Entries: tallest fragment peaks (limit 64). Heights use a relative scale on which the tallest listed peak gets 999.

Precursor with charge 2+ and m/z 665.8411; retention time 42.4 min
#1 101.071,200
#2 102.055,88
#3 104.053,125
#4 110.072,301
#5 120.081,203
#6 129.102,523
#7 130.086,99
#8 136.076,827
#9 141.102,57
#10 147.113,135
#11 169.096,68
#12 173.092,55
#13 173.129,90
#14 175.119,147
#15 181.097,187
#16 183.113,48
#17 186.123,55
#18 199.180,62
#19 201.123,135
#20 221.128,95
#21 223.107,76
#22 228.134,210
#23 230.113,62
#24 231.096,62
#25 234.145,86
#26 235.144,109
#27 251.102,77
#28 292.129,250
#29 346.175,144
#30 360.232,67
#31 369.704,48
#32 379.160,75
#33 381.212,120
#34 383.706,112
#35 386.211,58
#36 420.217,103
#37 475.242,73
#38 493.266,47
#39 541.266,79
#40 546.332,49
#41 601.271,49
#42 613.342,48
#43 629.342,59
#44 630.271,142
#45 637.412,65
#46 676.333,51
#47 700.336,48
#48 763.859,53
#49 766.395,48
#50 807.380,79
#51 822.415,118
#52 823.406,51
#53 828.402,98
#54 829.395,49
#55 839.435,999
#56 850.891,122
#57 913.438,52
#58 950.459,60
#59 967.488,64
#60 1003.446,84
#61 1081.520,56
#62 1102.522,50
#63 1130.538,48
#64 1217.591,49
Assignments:
230.113	y2 +PN
386.211	y3 +R
613.342	y5 +NI
839.435	y7 +PE
420.217	y7++
967.488	y8 +Q
1130.538	y9 +Y
1217.591	y10 +S
201.123	b2 +IS
822.415	y7-NH3
950.459	y8-NH3
475.242	y8-H2O++
183.113	b2-H2O
346.175	b3-H2O
700.336	b6-H2O
173.129	a2
379.160	internal SYQ
101.071	Q immonium
102.055	E immonium
136.076	Y immonium
Peptide: ISYQPENIRPN (almost certain)
Modified residues: none
Chemical formula: C58H91N17O19
Calculated monoisotopic mass: 1329.6677 Da
Mass error: -0.1 ppm
Backbone bonds with an ion: 7 of 10
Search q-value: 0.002
From protein: Tripartite motif-containing protein 5 (TRIM5, Q9C035)
Location: 60-70
Species: Homo sapiens
Measured neutral mass: 1329.668 Da
Termini: one end was not made by the enzyme

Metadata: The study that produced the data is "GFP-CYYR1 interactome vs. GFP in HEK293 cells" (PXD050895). The sample is from Homo sapiens. GFP-Trap pull-down from transfected HEK293 lysates, on-bead trypsin/LysC digestion, C18 StageTip desalting; nanoLC (50 cm C18, 91 min gradient) on Q Exactive HF-X, data-dependent top-20 HCD, label-free quantification. The protease here was trypsin. Data were collected with HCD fragmentation on Q Exactive HF-X.